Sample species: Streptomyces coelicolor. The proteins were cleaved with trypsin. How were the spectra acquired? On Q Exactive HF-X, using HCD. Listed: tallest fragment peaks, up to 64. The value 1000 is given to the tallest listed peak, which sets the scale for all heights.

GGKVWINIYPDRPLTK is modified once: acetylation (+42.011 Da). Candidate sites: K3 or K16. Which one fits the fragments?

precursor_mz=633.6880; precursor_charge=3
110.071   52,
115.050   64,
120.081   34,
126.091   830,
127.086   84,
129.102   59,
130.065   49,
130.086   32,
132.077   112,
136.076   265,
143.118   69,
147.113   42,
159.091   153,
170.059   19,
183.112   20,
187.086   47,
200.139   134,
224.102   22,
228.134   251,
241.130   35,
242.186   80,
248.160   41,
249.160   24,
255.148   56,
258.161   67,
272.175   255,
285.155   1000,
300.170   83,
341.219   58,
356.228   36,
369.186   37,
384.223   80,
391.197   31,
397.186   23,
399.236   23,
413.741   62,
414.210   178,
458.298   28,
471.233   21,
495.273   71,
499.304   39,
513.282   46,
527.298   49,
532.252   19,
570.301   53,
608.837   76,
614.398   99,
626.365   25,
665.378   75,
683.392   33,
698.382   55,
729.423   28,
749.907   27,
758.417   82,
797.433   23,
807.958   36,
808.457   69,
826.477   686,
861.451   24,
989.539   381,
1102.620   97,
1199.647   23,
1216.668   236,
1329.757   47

GGK[Acetyl]VWINIYPDRPLTK, modified at K3. Fits K3, not K16: b3 at 285.155, y7 at 826.477 and y8 at 989.539.

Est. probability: 99%
Peak identities: 285.155 b3 | 126.091 imm K(ac)-NH3 | 826.477 y7 | 989.539 y8 | 136.076 imm Y | 272.175 WI-CO internal | 228.134 GK[Acetyl] internal | 1216.668 y10 | 414.210 WIN internal | 159.091 imm W | 200.139 GK[Acetyl]-CO internal | 614.398 y5 | 1102.620 y9 | 300.170 WI internal | 758.417 y12(2+) | 384.223 b4 | 608.837 y10(2+) | 665.378 y11(2+) | 495.273 y8(2+) | 808.457 y13(2+) 13C | 143.118 imm K(ac) | 115.050 b2 | 413.741 y7(2+) | 129.102 y1-H2O | 341.219 INI internal | 570.301 b5 | 527.298 WINI internal | 1329.757 y11 | 513.282 GK[Acetyl]VW internal | 147.113 y1 | 248.160 y2 | 369.186 PDR internal | 807.958 y13(2+) | 356.228 a4 | 683.392 b6 | 130.086 y1-NH3 | 391.197 NIY internal | 458.298 y4 | 729.423 y6 | 749.907 y12-NH3(2+) | 1199.647 y10-NH3 | 399.236 VWI internal | 797.433 b7 | 532.252 YPDR internal